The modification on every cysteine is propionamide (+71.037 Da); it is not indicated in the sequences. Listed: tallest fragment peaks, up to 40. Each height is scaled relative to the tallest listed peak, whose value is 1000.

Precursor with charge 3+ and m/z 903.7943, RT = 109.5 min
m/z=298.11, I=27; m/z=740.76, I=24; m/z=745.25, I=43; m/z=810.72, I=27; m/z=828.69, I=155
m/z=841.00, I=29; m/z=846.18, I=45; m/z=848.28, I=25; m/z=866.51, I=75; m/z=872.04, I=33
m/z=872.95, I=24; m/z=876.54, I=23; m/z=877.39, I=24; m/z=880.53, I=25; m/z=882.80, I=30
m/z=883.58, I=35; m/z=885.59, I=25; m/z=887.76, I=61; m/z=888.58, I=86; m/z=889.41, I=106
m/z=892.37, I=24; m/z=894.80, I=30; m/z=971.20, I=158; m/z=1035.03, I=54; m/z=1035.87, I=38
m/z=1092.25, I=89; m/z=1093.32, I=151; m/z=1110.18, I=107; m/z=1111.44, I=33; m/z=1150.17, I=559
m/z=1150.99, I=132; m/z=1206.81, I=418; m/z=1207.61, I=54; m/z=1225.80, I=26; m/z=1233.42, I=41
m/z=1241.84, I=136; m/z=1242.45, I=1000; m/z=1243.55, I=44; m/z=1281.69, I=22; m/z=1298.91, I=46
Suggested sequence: ILALDDQYSAMSDEELKNQTALLK
Confidence: secure, 99%
Modified residues: none | Molecular formula: C117H193N29O42S | Theoretical neutral mass: 2708.3579 Da | Mass error: +1.2 ppm | Intensity explained: 67% | Protein match: Protein translocase subunit SecA (secA, A0A4P9CCC2) | Residues: 25-48 | Stretches of unproven order: M11-L22, L23-K24
Explained peaks:
mz,ion
298.11,b3
810.72,y14++
828.69,y22+++
846.18,y15++
880.53,y16-H2O++
889.41,y16++
971.20,y17++
1035.03,y18++
1092.25,y19++
1150.17,y20++
1206.81,y21++
1225.80,b22++
1242.45,y22++
1298.91,y23++

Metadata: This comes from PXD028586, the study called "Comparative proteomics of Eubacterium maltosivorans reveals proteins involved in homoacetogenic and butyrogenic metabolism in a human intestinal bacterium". The sample was obtained from Eubacterium maltosivorans. Sample conditions: material: cells; time: late exponential phase. Proteolysis was carried out with trypsin. Instrument: LTQ Orbitrap; fragmentation: CID. Fragment tolerance: 0.5 m/z.